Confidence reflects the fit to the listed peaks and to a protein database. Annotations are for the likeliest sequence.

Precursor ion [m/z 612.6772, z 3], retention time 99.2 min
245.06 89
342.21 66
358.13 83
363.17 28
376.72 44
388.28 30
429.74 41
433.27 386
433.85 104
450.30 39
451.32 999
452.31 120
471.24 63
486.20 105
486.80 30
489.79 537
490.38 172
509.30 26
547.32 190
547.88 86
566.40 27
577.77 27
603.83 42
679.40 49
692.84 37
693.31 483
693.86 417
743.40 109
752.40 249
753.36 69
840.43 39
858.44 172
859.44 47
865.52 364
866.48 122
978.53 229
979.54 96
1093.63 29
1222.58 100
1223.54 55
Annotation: 451.32 is y1 +K(+304.21), 743.40 is y3 +EY, 858.44 is y4 +D, 429.74 is y4^2+, 486.20 is y5^2+ +L, 509.30 is b2 +(+304.21)-GF, 566.40 is b3 +G, 752.40 is b4 +W, 376.72 is b4^2+, 865.52 is b5 +L, 978.53 is b6 +L, 489.79 is b6^2+, 1093.63 is b7 +D, 547.32 is b7^2+, 1222.58 is b8 +E, 693.31 is b9^2+ +Y, 840.43 is y4-18, 433.27 is b5^2+ or y1-18, 452.31 is y1 isotope, 753.36 is b4 isotope, 859.44 is y4 isotope, 866.48 is b5 isotope, 979.54 is b6 isotope, 1223.54 is b8 isotope
Sequence: (+304.21)-GFGWLLDEYK(+304.21) - very high
Error: -0.9 ppm | Matched intensity: 77% | Precursor neutral mass: 1835.010 Da | Cleavage: one end was not made by the enzyme | Stretches of unproven order: G1-F2

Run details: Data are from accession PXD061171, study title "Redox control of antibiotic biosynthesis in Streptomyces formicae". Origin (species): Streptomyces formicae. The sample: material: whole-cell biomass; medium: SFM agar; time: 5 days growth. Cleaved with trypsin. Spectra were recorded on Orbitrap Eclipse using CID fragmentation. The fragment scans are low resolution (about ±0.5 m/z).